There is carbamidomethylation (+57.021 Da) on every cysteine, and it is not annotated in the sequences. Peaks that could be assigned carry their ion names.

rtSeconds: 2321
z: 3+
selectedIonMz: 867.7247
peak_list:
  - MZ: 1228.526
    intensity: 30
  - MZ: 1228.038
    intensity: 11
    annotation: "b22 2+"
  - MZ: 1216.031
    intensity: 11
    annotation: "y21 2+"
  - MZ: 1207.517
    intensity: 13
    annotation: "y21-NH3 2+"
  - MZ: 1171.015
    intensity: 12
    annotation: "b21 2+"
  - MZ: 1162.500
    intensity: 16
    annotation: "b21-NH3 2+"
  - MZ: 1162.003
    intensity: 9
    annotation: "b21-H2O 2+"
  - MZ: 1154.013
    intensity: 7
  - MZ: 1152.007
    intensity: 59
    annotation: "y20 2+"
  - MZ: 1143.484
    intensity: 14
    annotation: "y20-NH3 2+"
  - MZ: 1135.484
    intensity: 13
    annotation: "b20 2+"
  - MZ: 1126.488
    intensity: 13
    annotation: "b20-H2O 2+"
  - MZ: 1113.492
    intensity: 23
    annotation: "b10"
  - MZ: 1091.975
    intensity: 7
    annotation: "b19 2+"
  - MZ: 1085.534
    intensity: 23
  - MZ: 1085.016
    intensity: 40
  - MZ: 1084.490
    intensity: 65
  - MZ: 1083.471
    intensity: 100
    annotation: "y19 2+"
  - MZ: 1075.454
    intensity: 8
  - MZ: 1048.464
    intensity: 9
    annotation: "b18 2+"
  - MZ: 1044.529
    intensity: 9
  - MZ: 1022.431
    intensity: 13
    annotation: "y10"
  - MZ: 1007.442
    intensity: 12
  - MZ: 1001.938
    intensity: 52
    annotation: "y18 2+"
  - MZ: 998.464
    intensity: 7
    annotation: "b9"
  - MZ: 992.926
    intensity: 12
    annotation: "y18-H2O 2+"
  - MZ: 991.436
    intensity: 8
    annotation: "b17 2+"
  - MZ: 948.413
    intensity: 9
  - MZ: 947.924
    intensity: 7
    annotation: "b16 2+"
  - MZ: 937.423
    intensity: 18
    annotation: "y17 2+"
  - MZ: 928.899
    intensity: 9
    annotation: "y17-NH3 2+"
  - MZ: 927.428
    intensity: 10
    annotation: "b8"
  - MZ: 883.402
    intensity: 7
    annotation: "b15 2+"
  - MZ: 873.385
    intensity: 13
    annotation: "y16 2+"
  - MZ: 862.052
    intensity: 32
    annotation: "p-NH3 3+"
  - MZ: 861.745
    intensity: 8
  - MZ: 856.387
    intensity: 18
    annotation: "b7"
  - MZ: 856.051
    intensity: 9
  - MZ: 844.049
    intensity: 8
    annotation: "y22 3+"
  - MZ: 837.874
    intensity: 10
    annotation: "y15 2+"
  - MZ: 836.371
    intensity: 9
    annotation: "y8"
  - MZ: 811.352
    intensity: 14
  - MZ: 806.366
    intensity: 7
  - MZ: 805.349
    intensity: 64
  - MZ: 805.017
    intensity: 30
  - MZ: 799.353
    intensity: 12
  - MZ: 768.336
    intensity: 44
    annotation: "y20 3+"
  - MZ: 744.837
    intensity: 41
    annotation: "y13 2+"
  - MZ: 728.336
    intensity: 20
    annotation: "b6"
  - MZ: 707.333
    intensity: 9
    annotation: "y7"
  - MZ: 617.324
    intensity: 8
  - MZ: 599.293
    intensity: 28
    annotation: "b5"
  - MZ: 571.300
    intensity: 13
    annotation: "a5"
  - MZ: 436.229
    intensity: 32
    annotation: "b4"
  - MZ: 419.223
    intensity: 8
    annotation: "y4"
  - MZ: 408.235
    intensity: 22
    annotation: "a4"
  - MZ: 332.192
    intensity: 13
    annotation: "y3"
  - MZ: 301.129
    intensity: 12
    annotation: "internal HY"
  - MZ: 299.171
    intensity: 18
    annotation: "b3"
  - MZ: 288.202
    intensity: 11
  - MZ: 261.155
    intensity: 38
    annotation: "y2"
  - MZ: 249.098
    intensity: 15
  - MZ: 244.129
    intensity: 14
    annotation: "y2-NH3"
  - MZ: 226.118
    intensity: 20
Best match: AVQHYEQAADYFRGEESNSSANK
Conf.: very high, 99%
Not ruled out: none in contention
Modified residues: none | Elemental formula: C110H161N33O41 | Monoisotopic mass: 2600.1528 Da | Explained intensity: 68% | Neutral mass: 2600.152 Da | Residues the ladder does not order: Y11-R13, G14-E15

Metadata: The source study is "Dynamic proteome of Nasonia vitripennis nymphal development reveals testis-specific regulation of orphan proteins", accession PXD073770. The sample material stems from Nasonia vitripennis. Enzyme: trypsin. Mass spectrometer: Q Exactive HF.